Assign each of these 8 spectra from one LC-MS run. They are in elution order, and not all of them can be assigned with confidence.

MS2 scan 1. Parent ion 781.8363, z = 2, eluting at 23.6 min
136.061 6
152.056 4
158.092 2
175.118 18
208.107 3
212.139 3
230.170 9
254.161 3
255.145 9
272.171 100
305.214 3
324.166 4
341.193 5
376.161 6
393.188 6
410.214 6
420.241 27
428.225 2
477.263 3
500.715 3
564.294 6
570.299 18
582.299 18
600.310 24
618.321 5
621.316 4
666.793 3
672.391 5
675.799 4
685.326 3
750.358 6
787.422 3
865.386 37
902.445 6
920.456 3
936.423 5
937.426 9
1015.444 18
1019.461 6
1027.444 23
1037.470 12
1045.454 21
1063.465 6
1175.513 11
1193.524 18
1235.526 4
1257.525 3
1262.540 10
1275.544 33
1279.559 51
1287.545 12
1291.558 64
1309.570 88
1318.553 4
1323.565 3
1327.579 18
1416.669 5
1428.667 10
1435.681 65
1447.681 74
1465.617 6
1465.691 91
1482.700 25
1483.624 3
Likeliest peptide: [TMTpro]-DGSGEDATSS[Phospho]PR
Probability correct: 98%
Modified residues: a TMTpro tag on the N-terminus and phosphorylation on S10 | Matched intensity: 29% | Precursor neutral mass: 1561.658 Da | Order not fixed by the main ion series: S9-S10
Assignments: 175.118 [y1+], 272.171 [y2+], 420.241 [b1+], 477.263 [b2+], 564.294 [b3+], 621.316 [b4+], 750.358 [b5+], 865.386 [b6+], 936.423 [b7+], 1037.470 [b8+], 158.092 [y1-NH3+], 254.161 [y2-H2O+], 255.145 [y2-NH3+], 341.193 [y3-H3PO4+], 428.225 [y4-H3PO4+], 600.310 [y6-H3PO4+], 1045.454 [y11-H3PO4+], 1019.461 [b8-H2O+], 1193.524 [b10-H3PO4+], 305.214 [whole tag]

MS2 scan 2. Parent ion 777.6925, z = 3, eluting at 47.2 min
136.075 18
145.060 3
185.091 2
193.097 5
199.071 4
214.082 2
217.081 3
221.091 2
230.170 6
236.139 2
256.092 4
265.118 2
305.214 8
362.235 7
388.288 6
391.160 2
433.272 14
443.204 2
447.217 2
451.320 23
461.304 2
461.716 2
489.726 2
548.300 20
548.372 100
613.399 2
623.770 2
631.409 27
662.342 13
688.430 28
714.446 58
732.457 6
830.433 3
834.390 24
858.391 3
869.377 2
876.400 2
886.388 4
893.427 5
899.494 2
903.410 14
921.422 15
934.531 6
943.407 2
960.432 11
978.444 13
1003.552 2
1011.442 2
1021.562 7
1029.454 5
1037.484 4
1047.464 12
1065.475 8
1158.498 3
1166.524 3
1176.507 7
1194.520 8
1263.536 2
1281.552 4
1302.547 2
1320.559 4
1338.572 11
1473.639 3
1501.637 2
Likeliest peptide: [TMTpro]-GADNDGSGSESGYTT[Phospho]PK[TMTpro]
Probability correct: 95%
Modified residues: a TMTpro tag on the N-terminus, phosphorylation on T15 and a TMTpro tag on K17 | Matched intensity: 71% | Precursor neutral mass: 2330.056 Da | Order not fixed by the main ion series: D5-G6, T14-T15
Assignments: 451.320 [y1+], 548.372 [y2+], 830.433 [y4+], 362.235 [b1+], 433.272 [b2+], 548.300 [b3+], 662.342 [b4+], 834.390 [b6+], 921.422 [b7+], 978.444 [b8+], 1065.475 [b9+], 1194.520 [b10+], 1281.552 [b11+], 1338.572 [b12+], 1501.637 [b13+], 631.409 [y3-H3PO4+], 732.457 [y4-H3PO4+], 903.410 [b7-H2O+], 960.432 [b8-H2O+], 1047.464 [b9-H2O+], 1176.507 [b10-H2O+], 1263.536 [b11-H2O+], 1320.559 [b12-H2O+], 893.427 [a7+], 1037.484 [a9+], 1166.524 [a10+], 1473.639 [a13+], 145.060 [internal-GS], 193.097 [internal-GY-CO], 199.071 [internal-SE-H2O], 217.081 [internal-SE], 221.091 [internal-GY], 265.118 [internal-YT], 136.075 [immonium Y], 305.214 [whole tag]

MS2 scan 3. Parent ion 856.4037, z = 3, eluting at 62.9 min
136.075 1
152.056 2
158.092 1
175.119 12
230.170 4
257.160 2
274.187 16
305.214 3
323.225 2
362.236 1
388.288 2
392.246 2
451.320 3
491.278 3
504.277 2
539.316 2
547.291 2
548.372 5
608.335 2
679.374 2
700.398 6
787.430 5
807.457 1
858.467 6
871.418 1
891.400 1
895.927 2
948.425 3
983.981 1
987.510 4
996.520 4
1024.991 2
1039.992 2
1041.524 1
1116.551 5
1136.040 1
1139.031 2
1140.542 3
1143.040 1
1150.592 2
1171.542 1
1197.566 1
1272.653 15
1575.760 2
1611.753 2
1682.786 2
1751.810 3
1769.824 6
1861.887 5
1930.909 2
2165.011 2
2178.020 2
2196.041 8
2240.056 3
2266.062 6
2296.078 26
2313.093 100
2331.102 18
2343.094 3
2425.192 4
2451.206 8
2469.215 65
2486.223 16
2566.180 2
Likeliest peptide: [TMTpro]-SFS[Phospho]ASQSTDREEASPVTEVR
Probability correct: 95%
Modified residues: a TMTpro tag on the N-terminus and phosphorylation on S3 | Matched intensity: 27% | Precursor neutral mass: 2566.189 Da | Order not fixed by the main ion series: S5-Q6, S7-D9, P15-V16, T17-E18
Assignments: 175.119 [y1+], 274.187 [y2+], 504.277 [y4+], 700.398 [y6+], 787.430 [y7+], 858.467 [y8+], 987.510 [y9+], 1116.551 [y10+], 1272.653 [y11+], 1575.760 [y14+], 895.927 [y16++], 1861.887 [y17+], 392.246 [b1+], 539.316 [b2+], 158.092 [y1-NH3+], 257.160 [y2-NH3+], 1930.909 [y18-H3PO4+], 608.335 [b3-H3PO4+], 679.374 [b4-H3PO4+], 1197.566 [b9-H3PO4+], 1611.753 [b12-H3PO4+], 1682.786 [b13-H3PO4+], 1769.824 [b14-H3PO4+], 2196.041 [b18-H3PO4+], 305.214 [whole tag]

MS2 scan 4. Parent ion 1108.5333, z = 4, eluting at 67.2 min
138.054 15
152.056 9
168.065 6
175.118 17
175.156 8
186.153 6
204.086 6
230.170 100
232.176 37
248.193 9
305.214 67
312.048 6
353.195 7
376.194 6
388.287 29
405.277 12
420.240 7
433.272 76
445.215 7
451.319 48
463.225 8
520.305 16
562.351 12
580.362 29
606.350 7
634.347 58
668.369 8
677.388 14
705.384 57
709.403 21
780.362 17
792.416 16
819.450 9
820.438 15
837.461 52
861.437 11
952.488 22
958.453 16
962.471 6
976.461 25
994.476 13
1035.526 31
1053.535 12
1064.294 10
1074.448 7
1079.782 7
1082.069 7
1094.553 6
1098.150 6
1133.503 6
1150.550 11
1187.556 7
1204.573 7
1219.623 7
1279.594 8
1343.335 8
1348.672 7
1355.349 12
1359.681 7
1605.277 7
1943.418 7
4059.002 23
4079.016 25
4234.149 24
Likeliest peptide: [TMTpro]-QSNASSDVEVEEK[TMTpro]ETNVS[Phospho]K[TMTpro]EDT[Phospho]DQEEK[TMTpro]
Probability correct: 35%
Other candidates: [TMTpro]-QSNASS[Phospho]DVEVEEK[TMTpro]ETNVSK[TMTpro]EDT[Phospho]DQEEK[TMTpro] - 30%; [TMTpro]-QSNASSDVEVEEK[TMTpro]ET[Phospho]NVSK[TMTpro]EDT[Phospho]DQEEK[TMTpro] - 20%
The doubt is over which residue is modified.
Precursor neutral mass: 4430.104 Da
Assignments (best match): 451.319 [y1+], 580.362 [y2+], 709.403 [y3+], 837.461 [y4+], 952.488 [y5+], 1133.503 [y6+], 1605.277 [y18++], 433.272 [b1+], 520.305 [b2+], 634.347 [b3+], 705.384 [b4+], 792.416 [b5+], 994.476 [b7+], 562.351 [y2-H2O+], 819.450 [y4-H2O+], 820.438 [y4-NH3+], 1035.526 [y6-H3PO4+], 1150.550 [y7-H3PO4+], 1279.594 [y8-H3PO4+], 861.437 [b6-H2O+], 976.461 [b7-H2O+], 1204.573 [b9-H2O+], 405.277 [a1+], 606.350 [a3+], 677.388 [a4+], 305.214 [whole tag]

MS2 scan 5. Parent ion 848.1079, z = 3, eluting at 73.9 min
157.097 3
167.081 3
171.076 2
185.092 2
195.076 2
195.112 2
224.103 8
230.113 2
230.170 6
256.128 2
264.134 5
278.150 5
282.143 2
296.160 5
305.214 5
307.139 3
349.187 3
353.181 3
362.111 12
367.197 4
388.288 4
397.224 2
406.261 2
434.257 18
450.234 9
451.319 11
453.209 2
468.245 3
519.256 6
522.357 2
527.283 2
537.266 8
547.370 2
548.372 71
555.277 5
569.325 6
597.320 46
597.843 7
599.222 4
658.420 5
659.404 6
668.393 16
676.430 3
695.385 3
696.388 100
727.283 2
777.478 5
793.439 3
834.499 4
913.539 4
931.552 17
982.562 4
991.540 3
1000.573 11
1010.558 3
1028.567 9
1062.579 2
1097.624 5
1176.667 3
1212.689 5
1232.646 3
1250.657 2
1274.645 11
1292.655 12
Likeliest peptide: [TMTpro]-EYVPPTATSPPS[Phospho]PGTQPK[TMTpro]
Probability correct: 99%
Modified residues: a TMTpro tag on the N-terminus, phosphorylation on S12 and a TMTpro tag on K18 | Matched intensity: 82% | Precursor neutral mass: 2541.302 Da | Order not fixed by the main ion series: P5-T6, T8-S9, P10-S12
Assignments: 451.319 [y1+], 548.372 [y2+], 676.430 [y3+], 777.478 [y4+], 834.499 [y5+], 931.552 [y6+], 1292.655 [y9+], 434.257 [b1+], 597.320 [b2+], 696.388 [b3+], 793.439 [b4+], 991.540 [b6+], 1062.579 [b7+], 1250.657 [b9+], 658.420 [y3-H2O+], 659.404 [y3-NH3+], 913.539 [y6-H2O+], 1000.573 [y7-H3PO4+], 1097.624 [y8-H3PO4+], 1274.645 [y9-H2O+], 597.843 [y9-H3PO4++], 1232.646 [b9-H2O+], 406.261 [a1+], 569.325 [a2+], 668.393 [a3+], 157.097 [internal-SP-CO], 167.081 [internal-SP-H2O], 185.092 [internal-SP], 195.112 [internal-PP], 230.113 [internal-TQ], 256.128 [internal-PGT], 264.134 [internal-SPP-H2O], 278.150 [internal-PPT-H2O], 282.143 [internal-SPP], 296.160 [internal-PPT], 362.111 [internal-PPS[Phospho]], 367.197 [internal-PPTA], 468.245 [internal-PPTAT], 555.277 [internal-PPTATS], 305.214 [whole tag]

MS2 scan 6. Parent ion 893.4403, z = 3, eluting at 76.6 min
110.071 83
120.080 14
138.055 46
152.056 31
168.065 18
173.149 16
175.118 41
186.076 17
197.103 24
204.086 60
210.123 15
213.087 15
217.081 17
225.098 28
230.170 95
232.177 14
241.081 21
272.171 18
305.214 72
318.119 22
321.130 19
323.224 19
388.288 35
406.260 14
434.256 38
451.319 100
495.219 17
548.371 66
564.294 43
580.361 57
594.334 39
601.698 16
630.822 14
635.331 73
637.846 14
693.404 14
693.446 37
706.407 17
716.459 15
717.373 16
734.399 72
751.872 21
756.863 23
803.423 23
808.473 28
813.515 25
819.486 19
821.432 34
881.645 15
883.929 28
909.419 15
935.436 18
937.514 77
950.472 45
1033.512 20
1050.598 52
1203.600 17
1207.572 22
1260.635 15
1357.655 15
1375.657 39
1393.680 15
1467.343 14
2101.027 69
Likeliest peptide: [TMTpro]-GSDAVSETSS[Phospho]VSHIEDLEK[TMTpro]
Probability correct: 50%
Other candidates: [TMTpro]-GSDAVSETS[Phospho]SVSHIEDLEK[TMTpro] - 30%; [TMTpro]-GSDAVSET[Phospho]SSVSHIEDLEK[TMTpro] - 15%
The doubt is over which residue is modified.
Precursor neutral mass: 2677.299 Da
Assignments (best match): 451.319 [y1+], 580.361 [y2+], 693.446 [y3+], 808.473 [y4+], 937.514 [y5+], 1050.598 [y6+], 594.334 [y7++], 637.846 [y8++], 564.294 [b3+], 635.331 [b4+], 734.399 [b5+], 821.432 [b6+], 950.472 [b7+], 803.423 [b6-H2O+], 1033.512 [b8-H2O+], 1207.572 [b10-H3PO4+], 1393.680 [b12-H3PO4+], 706.407 [a5+], 197.103 [internal-SH-CO], 217.081 [internal-SE], 225.098 [internal-SH], 495.219 [internal-HIED], 110.071 [immonium H], 305.214 [whole tag]

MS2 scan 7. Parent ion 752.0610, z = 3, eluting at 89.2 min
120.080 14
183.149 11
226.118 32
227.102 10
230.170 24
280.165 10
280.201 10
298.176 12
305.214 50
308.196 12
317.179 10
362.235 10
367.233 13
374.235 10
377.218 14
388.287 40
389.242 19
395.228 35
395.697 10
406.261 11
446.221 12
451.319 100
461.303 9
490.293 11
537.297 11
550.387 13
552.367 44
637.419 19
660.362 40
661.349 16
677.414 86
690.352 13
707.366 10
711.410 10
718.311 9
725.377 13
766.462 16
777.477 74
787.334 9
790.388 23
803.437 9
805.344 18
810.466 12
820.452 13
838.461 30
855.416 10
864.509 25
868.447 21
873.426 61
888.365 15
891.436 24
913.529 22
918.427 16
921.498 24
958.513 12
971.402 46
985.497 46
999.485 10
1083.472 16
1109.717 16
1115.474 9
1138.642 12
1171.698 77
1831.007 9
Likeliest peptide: [TMTpro]-S[Phospho]YTSLM[Oxidation]PPLSPQTK[TMTpro]
Probability correct: 95%
Modified residues: a TMTpro tag on the N-terminus, phosphorylation on S1, oxidation on M6 and a TMTpro tag on K14 | Matched intensity: 43% | Precursor neutral mass: 2253.161 Da | Order not fixed by the main ion series: S1-M6, P7-L9, P11-Q12
Assignments: 451.319 [y1+], 552.367 [y2+], 777.477 [y4+], 389.242 [y4++], 864.509 [y5+], 1171.698 [y8+], 1083.472 [b6+], 537.297 [b2-H3PO4+], 718.311 [b3-H2O+], 725.377 [b4-H3PO4+], 805.344 [b4-H2O+], 838.461 [b5-H3PO4+], 918.427 [b5-H2O+], 985.497 [b6-H3PO4+], 280.165 [internal-PLS-H2O], 298.176 [internal-PLS], 308.196 [internal-PPL], 395.228 [internal-PPLS], 305.214 [whole tag]

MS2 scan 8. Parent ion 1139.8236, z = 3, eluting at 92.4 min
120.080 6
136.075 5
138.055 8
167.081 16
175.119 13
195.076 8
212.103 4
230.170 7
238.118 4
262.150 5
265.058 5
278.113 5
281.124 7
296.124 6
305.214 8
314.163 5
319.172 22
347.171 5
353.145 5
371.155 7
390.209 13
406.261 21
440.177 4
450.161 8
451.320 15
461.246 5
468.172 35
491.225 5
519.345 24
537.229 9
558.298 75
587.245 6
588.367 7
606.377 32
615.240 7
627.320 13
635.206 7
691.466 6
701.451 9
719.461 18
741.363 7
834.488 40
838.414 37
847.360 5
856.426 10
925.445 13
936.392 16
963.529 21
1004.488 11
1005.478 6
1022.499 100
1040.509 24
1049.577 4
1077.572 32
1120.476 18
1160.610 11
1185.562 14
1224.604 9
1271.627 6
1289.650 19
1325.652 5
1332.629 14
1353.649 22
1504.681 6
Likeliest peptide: [TMTpro]-TISIDENM[Oxidation]EPS[Phospho]PTGDFYPSPNS[Phospho]PAAGSR
Probability correct: 85%
Other candidates: [TMTpro]-TISIDENM[Oxidation]EPSPT[Phospho]GDFYPSPNS[Phospho]PAAGSR - 15%
The doubt is over which residue is modified.
Modified residues: a TMTpro tag on the N-terminus, oxidation on M8, phosphorylation on S11 and phosphorylation on S22 | Matched intensity: 76% | Precursor neutral mass: 3416.449 Da | Order not fixed by the main ion series: P10-Y17, P18-S19, P20-S22
Assignments (best match): 175.119 [y1+], 262.150 [y2+], 319.172 [y3+], 390.209 [y4+], 461.246 [y5+], 558.298 [y6+], 936.392 [y9+], 1120.476 [y11+], 406.261 [b1+], 519.345 [b2+], 606.377 [b3+], 719.461 [b4+], 834.488 [b5+], 963.529 [b6+], 1077.572 [b7+], 1224.604 [b8+], 1353.649 [b9+], 627.320 [y7-H3PO4+], 314.163 [y7-H3PO4++], 741.363 [y8-H3PO4+], 838.414 [y9-H3PO4+], 925.445 [y10-H3PO4+], 1022.499 [y11-H3PO4+], 1185.562 [y12-H3PO4+], 1332.629 [y13-H3PO4+], 1504.681 [y15-H3PO4+], 588.367 [b3-H2O+], 701.451 [b4-H2O+], 1160.610 [b8-CH4SO+], 1289.650 [b9-CH4SO+], 691.466 [a4+], 1049.577 [a7+], 1325.652 [a9+], 212.103 [internal-PN], 265.058 [internal-PS[Phospho]], 371.155 [internal-PTGD], 635.206 [internal-PS[Phospho]PTGD], 120.080 [immonium F], 136.075 [immonium Y], 305.214 [whole tag]

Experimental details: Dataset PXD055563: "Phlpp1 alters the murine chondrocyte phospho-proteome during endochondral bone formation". Sample organism: Mus musculus. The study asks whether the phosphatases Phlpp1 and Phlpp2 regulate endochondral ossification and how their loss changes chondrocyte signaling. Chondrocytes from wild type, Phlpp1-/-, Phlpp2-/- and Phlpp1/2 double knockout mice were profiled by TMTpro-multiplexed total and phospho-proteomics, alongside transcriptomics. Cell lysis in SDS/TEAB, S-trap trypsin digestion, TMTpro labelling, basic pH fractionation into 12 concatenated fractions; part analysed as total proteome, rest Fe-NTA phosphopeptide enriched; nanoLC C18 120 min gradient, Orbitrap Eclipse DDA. Sample conditions: material: chondrocytes; extract: phosphopeptide enriched (Fe-NTA); fraction: 08. Digestion protease: trypsin.